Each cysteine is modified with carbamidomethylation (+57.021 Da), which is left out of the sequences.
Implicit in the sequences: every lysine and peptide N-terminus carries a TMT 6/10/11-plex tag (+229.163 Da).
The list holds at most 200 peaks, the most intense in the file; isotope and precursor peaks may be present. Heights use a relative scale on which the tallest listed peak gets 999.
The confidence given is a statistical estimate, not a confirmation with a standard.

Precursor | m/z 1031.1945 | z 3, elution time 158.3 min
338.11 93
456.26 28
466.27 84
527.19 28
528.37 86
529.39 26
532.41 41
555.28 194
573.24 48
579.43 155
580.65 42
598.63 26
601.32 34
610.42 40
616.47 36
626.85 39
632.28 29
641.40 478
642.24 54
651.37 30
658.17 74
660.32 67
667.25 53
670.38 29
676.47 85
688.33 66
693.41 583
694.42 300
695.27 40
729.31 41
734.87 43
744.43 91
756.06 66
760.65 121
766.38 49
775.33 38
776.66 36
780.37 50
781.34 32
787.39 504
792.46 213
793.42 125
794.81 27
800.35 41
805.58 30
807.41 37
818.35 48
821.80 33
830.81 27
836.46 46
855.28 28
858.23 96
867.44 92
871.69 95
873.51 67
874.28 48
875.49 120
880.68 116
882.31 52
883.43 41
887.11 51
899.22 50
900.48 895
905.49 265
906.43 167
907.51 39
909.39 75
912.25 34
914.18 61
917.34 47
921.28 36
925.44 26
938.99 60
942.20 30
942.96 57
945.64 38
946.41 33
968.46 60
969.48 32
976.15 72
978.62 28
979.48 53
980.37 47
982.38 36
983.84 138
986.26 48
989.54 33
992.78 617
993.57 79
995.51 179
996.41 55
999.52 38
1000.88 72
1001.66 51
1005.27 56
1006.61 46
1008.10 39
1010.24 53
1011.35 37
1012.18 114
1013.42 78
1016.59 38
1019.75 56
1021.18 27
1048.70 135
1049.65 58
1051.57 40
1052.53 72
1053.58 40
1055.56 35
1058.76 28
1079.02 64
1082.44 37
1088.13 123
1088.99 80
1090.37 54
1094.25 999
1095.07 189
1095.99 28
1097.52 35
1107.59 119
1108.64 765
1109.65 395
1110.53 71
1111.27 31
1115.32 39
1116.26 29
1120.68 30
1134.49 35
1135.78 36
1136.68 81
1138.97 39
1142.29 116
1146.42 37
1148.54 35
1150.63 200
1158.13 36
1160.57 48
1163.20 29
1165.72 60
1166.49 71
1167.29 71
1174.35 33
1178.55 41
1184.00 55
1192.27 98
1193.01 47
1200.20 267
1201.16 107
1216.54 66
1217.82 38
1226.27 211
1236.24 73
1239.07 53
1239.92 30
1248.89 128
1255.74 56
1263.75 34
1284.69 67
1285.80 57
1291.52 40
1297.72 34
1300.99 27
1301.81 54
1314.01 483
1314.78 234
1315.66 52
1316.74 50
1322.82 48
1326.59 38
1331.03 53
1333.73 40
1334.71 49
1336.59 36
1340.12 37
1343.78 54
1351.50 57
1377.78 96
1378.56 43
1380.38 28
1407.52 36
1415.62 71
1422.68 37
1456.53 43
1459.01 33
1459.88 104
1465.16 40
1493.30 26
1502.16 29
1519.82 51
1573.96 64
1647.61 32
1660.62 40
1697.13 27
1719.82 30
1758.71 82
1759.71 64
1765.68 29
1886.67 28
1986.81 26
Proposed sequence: ALNIPEQLPQWDMCNFLVNLQYR
P(correct): 0.99
Mods: only the fixed ones | Chemical formula: C137[13C]4H216N35[15N]O38S2 | Theoretical neutral mass: 3090.5622 Da | Error: -0.2 ppm | Intensity explained: 42% | Source protein: Lysosomal protective protein (CTSA, P10619) | Organism: Homo sapiens | Measured neutral mass: 3090.562 Da | Order not shown by the fragments: A1-N3, P5-E6, P9-Q10, D12-M13, C14-N15, Y22-R23
Ion assignments: 1094.25 [b16^2], 1108.64 [b8], 992.78 [y15^2], 693.41 [y5], 1314.01 [b20^2], 641.40 [b4], 1109.65 [b8 M+1], 694.42 [y5 M+1], 1200.20 [b18^2], 905.49 [y7], 792.46 [y6], 1226.27 [y19^2], 1150.63 [b17^2], 995.51 [b7], 906.43 [y7 M+1], 579.43 [y4], 793.42 [y6 M+1], 760.65 [b11^2], 1377.78 [b21^2], 338.11 [y2], 867.44 [b6], 528.37 [b3], 466.27 [y3], 1758.71 [y13], 1052.53 [y8], 1759.71 [y13 M+1], 996.41 [b7 M+1], 642.24 [b4 M+1], 1519.82 [b11], 1333.73 [b10], 1053.58 [y8 M+1], 1326.59 [y10], 529.39 [b3 M+1]

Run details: Derived from Homo sapiens. The sample: fraction: 5. Proteins were proteolysed with trypsin. Instrument: Orbitrap Fusion Lumos, CID. Low-resolution MS/MS; allow 0.5 m/z on fragment masses.